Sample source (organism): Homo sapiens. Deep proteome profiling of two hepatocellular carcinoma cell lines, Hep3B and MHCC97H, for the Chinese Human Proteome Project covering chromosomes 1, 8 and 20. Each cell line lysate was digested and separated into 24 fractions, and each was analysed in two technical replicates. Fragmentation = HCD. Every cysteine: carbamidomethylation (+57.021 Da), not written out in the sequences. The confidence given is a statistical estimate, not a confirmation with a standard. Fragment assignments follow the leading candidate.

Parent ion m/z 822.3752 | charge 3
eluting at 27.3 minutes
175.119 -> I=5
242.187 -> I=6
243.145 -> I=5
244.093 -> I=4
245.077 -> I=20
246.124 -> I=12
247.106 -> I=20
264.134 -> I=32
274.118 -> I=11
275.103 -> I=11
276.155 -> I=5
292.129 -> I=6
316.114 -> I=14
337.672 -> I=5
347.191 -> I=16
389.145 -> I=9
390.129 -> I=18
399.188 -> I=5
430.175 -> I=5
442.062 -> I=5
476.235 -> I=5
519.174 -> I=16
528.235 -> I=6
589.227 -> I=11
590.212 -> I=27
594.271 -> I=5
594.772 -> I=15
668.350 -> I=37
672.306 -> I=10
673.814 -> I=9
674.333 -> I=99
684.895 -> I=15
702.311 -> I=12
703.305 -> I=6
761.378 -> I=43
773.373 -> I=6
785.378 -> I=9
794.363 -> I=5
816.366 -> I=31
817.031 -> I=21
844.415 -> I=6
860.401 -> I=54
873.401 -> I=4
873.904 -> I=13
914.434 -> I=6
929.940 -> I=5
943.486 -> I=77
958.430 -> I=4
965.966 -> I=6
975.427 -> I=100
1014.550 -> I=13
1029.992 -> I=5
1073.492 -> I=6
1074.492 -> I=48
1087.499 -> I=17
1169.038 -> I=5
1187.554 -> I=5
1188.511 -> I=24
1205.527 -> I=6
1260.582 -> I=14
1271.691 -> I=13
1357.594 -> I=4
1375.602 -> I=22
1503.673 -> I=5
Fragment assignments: 276.155 y2, 347.191 y3, 476.235 y4, 674.333 y6, 337.672 y6++, 860.401 y8, 975.427 y9, 1074.492 y10, 1260.582 y11, 1375.602 y12, 1503.673 y13, 873.401 y15++, 929.940 y16++, 1029.992 y18++, 1087.499 y19++, 1169.038 y20++, 292.129 b2, 1205.527 b10, 785.378 y7-H2O, 1357.594 y12-H2O, 274.118 b2-H2O, 275.103 b2-NH3, 389.145 b3-H2O, 390.129 b3-NH3, 519.174 b4-NH3, 589.227 b5-H2O, 590.212 b5-NH3, 702.311 b6-H2O, 703.305 b6-NH3, 1073.492 b9-NH3, 1187.554 b10-H2O, 1188.511 b10-NH3, 594.271 b10-H2O++, 594.772 b10-NH3++, 794.363 b13-H2O++, 264.134 a2, 243.145 int. NK, 244.093 int. QD, 245.077 int. DE, 316.114 int. DEA, 399.188 int. PTEA, 430.175 int. QDW
Hits:
1) QYDEALNKQDWVDGEPTEAEK (confidence 99%)
Mods: none
Calculated monoisotopic mass: 2464.1030 Da
Precursor mass error: +0.3 ppm
Bonds covered: 15 of 20
Protein: DNA-dependent protein kinase catalytic subunit (PRKDC, P78527)
Residues: 2971-2991
Species: Homo sapiens
Neutral mass: 2464.104 Da
Residues whose order the peaks leave open: E4-A5, N7-K8, G14-E15, P16-T17, E20-K21